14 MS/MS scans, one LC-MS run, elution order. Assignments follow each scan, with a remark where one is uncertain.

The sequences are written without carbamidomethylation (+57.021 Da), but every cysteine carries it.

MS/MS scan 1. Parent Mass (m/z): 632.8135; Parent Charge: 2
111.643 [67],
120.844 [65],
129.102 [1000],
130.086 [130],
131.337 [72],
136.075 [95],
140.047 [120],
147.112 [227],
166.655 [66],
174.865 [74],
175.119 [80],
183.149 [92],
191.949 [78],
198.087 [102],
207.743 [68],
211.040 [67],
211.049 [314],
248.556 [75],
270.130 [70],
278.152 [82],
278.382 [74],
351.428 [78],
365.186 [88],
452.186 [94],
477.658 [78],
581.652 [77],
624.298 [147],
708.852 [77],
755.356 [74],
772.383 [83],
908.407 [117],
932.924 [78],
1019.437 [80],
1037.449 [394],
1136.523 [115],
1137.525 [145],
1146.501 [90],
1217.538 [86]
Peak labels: 147.112 = y1 +K, 278.152 = y2 +M, 365.186 = y3 +S, 908.407 = y8, 1037.449 = y9 +E, 1136.523 = y10 +V, 772.383 = b7, 129.102 = y1-H2O, 130.086 = y1-NH3, 1019.437 = y9-H2O, 755.356 = b7-NH3, 624.298 = precursor-NH3 2+, 1137.525 = y10 M+1
Best hit: KVEENTAQSMK
Probability correct: 0.99

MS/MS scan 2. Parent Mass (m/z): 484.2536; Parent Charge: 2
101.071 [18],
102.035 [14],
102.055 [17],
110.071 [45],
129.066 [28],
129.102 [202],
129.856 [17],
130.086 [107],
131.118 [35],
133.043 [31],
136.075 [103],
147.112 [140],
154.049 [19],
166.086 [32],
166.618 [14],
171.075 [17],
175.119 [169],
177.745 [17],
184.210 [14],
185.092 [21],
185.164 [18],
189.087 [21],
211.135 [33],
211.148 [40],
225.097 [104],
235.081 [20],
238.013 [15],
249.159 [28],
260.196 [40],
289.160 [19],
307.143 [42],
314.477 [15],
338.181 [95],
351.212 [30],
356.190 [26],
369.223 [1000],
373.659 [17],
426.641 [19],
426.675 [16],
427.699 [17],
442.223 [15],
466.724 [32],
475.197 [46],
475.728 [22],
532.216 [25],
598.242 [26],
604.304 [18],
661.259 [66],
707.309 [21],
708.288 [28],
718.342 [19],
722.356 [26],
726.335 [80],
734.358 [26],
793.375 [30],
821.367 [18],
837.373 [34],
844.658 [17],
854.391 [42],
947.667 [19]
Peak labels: nothing assigned
Best hit: unidentified

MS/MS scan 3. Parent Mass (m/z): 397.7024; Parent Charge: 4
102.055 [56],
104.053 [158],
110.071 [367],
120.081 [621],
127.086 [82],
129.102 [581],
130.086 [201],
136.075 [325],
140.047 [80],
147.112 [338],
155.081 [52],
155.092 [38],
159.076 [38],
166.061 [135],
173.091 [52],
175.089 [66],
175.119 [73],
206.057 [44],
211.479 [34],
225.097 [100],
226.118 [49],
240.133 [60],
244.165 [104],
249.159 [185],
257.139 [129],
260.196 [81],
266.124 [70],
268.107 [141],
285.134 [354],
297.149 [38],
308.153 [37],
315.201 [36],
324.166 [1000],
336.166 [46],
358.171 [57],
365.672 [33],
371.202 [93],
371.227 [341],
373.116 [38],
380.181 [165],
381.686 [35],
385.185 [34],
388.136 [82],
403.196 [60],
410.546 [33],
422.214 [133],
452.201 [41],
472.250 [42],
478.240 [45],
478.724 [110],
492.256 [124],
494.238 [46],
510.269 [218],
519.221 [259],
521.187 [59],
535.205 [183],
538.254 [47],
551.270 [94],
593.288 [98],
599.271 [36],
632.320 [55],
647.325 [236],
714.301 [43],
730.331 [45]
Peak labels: nothing assigned
Best hit: unassigned

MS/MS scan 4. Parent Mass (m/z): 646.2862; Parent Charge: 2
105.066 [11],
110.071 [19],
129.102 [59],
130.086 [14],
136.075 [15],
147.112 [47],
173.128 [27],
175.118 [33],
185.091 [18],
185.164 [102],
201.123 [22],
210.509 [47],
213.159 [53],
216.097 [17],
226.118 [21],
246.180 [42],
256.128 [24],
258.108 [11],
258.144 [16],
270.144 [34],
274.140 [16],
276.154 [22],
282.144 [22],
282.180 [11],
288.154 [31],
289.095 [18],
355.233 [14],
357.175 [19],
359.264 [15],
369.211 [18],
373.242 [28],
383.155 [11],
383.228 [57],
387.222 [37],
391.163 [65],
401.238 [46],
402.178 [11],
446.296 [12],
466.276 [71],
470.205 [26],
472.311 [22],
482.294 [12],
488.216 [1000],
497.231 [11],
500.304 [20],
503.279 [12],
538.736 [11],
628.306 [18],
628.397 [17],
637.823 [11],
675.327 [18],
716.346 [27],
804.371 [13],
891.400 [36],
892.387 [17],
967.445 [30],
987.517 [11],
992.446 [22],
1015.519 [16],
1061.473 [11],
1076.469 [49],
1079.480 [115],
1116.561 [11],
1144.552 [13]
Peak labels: nothing assigned
Best hit: unassigned
Seems to contain ions of: LVSTSEGDEQVK, charge 2, m/z 646.32; its peaks: 147.112 = y1, 213.159 = b2, 246.180 = y2, 401.238 = b4, 503.279 = y4, 675.327 = y6, 804.371 = y7, 891.400 = y8, 1079.480 = y10

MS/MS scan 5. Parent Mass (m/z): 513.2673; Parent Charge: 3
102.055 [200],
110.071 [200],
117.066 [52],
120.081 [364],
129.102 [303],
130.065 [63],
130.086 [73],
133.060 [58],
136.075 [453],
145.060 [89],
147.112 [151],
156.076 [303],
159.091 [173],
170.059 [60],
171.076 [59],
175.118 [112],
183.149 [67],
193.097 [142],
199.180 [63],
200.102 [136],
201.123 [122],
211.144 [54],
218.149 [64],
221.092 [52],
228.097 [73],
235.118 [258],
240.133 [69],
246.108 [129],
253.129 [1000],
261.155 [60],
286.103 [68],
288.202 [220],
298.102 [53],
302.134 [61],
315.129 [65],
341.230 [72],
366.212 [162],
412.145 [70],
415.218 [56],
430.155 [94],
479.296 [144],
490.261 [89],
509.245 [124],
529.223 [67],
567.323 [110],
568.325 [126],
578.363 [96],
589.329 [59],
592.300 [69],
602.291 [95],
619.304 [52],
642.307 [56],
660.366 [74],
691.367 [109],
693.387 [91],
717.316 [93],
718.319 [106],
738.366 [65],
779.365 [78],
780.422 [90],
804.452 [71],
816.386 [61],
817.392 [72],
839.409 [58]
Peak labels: nothing assigned
Best hit: no reliable match

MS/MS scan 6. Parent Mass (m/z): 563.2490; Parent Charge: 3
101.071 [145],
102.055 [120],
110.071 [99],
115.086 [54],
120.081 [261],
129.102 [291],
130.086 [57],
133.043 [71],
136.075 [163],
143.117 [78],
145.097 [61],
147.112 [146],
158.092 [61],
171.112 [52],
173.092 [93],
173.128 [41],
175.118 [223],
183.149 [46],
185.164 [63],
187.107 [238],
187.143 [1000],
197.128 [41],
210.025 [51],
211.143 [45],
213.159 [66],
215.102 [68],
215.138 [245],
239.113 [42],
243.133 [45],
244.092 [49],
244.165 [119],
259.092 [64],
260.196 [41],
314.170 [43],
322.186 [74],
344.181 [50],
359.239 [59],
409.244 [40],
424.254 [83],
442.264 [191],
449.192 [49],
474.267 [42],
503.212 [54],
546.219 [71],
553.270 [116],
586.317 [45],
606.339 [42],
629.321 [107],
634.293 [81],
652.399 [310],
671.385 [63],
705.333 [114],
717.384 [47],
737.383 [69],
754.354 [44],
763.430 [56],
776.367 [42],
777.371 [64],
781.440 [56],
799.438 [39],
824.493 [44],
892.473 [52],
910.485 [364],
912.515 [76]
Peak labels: nothing assigned
Best hit: none found
Seems to contain ions of: THGVSAINEAACDIAR, charge 3, m/z 562.28; its peaks: 175.118 = y1, 239.113 = b2, 359.239 = y3, 474.267 = y4, 553.270 = b6, 634.293 = y5, 705.333 = y6, 776.367 = y7

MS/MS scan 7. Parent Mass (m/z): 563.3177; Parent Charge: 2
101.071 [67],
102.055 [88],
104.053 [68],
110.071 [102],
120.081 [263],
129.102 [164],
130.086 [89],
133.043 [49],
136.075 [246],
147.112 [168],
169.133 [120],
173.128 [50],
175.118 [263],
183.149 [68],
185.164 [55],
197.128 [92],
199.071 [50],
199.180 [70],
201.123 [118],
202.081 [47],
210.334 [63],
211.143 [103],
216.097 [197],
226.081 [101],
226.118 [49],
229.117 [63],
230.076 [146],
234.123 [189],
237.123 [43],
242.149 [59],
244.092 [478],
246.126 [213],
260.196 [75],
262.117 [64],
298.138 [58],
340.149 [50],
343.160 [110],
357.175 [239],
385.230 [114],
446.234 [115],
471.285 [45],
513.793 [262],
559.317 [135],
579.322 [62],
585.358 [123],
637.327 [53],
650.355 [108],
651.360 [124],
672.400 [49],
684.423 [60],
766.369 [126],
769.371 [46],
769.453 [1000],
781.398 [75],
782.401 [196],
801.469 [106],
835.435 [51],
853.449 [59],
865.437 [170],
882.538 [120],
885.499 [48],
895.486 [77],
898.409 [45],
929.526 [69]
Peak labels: 175.118 = y1 +R, 446.234 = y4 +GVD, 559.317 = y5 +I, 672.400 = y6 +L, 769.453 = y7 +P, 385.230 = y7 2+, 882.538 = y8 +L, 244.092 = b2 +NE, 357.175 = b3 +L, 226.081 = b2-H2O, 340.149 = b3-NH3, 216.097 = a2, 102.055 = imm. E
Best hit: NELPLIGVDR
Probability correct: 0.98

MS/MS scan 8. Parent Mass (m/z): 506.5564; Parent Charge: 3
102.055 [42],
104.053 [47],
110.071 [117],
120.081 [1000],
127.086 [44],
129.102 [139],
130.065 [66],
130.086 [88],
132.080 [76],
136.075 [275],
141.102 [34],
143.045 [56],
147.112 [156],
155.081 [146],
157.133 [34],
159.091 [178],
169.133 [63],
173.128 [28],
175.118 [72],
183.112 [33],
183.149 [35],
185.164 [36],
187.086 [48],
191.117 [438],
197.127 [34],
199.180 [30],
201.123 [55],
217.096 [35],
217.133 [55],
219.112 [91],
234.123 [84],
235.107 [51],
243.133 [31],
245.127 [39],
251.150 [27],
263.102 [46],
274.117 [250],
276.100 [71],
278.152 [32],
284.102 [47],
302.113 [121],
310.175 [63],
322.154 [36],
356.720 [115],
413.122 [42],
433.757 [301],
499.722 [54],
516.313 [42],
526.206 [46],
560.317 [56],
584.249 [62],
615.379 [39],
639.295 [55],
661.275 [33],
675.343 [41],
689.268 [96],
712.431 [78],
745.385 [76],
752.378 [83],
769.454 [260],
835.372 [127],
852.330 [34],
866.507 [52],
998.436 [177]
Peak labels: nothing assigned
Best hit: unknown
Seems to contain ions of: FPGPVELVR, charge 2, m/z 507.29; its peaks: 175.118 = y1, 245.127 = b2, 516.313 = y4, 615.379 = y5, 712.431 = y6, 769.454 = y7, 866.507 = y8

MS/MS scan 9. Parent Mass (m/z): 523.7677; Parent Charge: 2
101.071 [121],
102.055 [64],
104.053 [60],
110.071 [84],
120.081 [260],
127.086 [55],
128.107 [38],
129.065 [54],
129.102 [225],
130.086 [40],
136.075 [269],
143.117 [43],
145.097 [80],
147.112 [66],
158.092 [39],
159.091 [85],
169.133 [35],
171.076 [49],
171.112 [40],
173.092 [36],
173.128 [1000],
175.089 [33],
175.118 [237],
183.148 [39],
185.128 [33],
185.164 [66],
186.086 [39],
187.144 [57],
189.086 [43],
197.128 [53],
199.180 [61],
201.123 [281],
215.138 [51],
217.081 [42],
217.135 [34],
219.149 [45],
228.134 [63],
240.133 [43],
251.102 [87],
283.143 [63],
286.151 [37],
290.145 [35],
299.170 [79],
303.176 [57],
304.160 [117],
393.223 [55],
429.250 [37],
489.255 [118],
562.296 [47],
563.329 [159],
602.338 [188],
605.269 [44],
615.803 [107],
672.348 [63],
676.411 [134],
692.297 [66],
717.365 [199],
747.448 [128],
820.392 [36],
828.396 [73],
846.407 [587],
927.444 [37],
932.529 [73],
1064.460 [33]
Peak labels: nothing assigned
Best hit: none found

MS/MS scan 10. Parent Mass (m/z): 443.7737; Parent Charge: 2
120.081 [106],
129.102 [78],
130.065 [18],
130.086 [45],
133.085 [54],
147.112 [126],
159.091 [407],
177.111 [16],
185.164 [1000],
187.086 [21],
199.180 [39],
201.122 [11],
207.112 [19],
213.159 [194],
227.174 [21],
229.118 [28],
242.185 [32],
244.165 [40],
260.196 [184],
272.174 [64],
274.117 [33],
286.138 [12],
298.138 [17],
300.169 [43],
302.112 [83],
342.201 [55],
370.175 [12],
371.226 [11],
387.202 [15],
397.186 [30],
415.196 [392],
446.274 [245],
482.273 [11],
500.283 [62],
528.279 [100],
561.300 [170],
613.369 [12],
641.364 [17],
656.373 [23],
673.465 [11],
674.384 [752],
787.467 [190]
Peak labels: 147.112 = y1 +K, 260.196 = y2 +L, 446.274 = y3 +W, 561.300 = y4 +D, 674.384 = y5 +L, 787.467 = y6 +I, 213.159 = b2 +VI, 129.102 = y1-H2O, 130.086 = y1-NH3, 242.185 = y2-H2O, 656.373 = y5-H2O, 185.164 = a2, 199.180 = internal IL-CO, 201.122 = internal LD-CO, 227.174 = internal IL, 229.118 = internal LD, 272.174 = internal WL-CO, 274.117 = internal DW-CO, 300.169 = internal WL, 302.112 = internal DW, 342.201 = internal ILD, 415.196 = internal LDW, 528.279 = internal ILDW, 159.091 = imm. W
Best hit: VILDWLK
Probability correct: 0.98

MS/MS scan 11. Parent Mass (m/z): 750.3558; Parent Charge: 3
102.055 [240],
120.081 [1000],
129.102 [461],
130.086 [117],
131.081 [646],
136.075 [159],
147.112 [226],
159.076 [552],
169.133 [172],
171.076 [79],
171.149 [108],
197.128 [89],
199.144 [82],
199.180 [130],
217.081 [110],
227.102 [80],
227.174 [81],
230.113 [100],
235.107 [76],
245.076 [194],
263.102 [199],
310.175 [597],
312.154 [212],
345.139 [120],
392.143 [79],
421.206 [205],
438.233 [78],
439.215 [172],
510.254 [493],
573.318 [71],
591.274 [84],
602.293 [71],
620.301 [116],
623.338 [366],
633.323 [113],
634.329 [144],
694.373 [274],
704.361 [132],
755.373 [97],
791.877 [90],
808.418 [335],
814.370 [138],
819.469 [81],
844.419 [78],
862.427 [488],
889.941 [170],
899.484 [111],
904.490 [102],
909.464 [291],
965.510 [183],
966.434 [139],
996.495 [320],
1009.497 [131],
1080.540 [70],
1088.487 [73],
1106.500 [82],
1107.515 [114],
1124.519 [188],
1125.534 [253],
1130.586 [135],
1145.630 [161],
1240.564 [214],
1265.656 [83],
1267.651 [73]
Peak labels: nothing assigned
Best hit: not identified

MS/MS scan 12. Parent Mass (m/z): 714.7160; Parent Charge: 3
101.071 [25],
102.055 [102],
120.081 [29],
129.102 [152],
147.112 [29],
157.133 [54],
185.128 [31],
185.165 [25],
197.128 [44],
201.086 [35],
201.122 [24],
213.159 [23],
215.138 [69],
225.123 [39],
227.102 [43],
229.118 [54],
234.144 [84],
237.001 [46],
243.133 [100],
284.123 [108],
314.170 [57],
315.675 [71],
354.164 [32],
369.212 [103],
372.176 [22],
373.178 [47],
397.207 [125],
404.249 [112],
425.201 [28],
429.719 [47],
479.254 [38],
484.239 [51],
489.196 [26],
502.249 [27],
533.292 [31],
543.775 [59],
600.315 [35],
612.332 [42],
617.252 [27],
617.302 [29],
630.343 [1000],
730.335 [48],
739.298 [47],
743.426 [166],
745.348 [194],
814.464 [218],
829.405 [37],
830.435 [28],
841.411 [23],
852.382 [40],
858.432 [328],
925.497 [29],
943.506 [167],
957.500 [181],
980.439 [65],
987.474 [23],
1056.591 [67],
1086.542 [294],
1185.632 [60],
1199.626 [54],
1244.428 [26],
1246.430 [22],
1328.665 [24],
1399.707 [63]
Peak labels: nothing assigned
Best hit: no reliable match

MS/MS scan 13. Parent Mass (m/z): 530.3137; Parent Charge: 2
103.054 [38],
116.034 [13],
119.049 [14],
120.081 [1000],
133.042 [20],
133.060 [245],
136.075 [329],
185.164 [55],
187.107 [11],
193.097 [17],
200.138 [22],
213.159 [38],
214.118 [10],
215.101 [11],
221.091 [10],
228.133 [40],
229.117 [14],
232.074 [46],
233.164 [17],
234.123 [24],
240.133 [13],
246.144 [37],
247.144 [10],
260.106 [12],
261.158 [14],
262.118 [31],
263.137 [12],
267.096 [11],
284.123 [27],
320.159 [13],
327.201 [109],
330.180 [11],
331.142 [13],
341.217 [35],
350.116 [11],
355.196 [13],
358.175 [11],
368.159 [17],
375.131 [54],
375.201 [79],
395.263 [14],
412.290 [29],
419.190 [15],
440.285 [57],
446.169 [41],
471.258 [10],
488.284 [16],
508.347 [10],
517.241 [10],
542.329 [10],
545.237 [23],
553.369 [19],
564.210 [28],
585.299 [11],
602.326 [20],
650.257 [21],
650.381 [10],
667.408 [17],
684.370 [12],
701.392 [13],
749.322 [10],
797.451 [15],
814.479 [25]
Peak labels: 133.060 = y1 +N, 246.144 = y2 +L, 213.159 = b2 +LV, 327.201 = b3 +N, 440.285 = b4 +L, 553.369 = b5 +I, 667.408 = b6 +N, 814.479 = b7 +F, 116.034 = y1-NH3, 228.133 = y2-H2O, 229.117 = y2-NH3, 375.201 = y3-H2O, 650.381 = b6-NH3, 797.451 = b7-NH3, 185.164 = a2, 412.290 = a4, 214.118 = internal VN, 233.164 = internal FL-CO, 234.123 = internal NF-CO, 261.158 = internal FL, 262.118 = internal NF, 341.217 = internal NLI, 488.284 = internal LINF, 120.081 = imm. F
Best hit: LVNLINFLN
Probability correct: 0.95

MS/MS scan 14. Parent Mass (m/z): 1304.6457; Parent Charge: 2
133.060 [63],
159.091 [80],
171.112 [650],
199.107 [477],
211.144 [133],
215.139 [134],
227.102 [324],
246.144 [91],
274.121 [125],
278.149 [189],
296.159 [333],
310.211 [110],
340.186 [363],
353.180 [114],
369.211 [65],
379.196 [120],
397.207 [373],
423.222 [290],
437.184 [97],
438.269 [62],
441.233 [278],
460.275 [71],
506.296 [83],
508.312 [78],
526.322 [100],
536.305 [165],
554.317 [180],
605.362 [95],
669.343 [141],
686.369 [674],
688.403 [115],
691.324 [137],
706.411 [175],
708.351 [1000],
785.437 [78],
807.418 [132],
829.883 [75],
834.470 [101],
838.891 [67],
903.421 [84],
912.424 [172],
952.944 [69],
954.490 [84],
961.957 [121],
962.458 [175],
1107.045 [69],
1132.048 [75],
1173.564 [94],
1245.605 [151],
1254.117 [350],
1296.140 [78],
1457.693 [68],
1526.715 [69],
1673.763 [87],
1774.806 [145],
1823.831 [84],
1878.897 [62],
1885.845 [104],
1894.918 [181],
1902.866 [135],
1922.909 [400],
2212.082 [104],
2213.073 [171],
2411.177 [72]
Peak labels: nothing assigned
Best hit: no confident match

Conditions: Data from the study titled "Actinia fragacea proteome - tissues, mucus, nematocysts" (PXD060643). Source organism: Actinia fragacea. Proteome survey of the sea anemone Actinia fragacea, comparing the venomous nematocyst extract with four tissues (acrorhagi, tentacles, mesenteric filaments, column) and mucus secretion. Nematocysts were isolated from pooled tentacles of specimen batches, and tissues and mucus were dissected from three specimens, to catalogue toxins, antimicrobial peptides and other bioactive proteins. Conditions of this sample: material: nematocysts; extract: SDT buffer protein extract, trypsin digest. Proteins were proteolysed with trypsin. The data come from Q Exactive HF.